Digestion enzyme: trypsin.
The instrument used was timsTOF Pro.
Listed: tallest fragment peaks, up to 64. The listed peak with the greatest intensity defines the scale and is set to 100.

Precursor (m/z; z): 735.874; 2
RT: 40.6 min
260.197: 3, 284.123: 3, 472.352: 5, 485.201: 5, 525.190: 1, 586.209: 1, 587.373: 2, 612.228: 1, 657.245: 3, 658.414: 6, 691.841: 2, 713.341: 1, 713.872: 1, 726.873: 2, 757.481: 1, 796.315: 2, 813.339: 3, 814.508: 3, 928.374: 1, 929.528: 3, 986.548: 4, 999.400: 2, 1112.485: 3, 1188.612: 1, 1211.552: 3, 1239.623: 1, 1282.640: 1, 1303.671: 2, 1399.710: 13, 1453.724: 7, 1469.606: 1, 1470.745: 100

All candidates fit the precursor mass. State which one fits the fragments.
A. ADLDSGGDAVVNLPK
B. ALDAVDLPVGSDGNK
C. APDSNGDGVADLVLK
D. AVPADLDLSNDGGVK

Candidate C: APDSNGDGVADLVLK. In terms of matched b and y ions, the counts are 1 for A, 1 for B, 16 for C and 1 for D.

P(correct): 0.99
Fragment assignments: precursor at 1470.745, y_14 at 1399.710, y_6 at 658.414, b_5 at 485.201, y_4 at 472.352, y_10 at 986.548, b_7 at 657.245, y_8 at 814.508, y_9 at 929.528, b_9 at 813.339, b_13 at 1211.552, b_12 at 1112.485, b_3 at 284.123, y_2 at 260.197, y_5 at 587.373, b_11 at 999.400, precursor-H2O++ at 726.873, b_9-NH3 at 796.315, y_14-NH3++ at 691.841, internal-PDSNGD at 586.209, b_6-NH3 at 525.190, y_7 at 757.481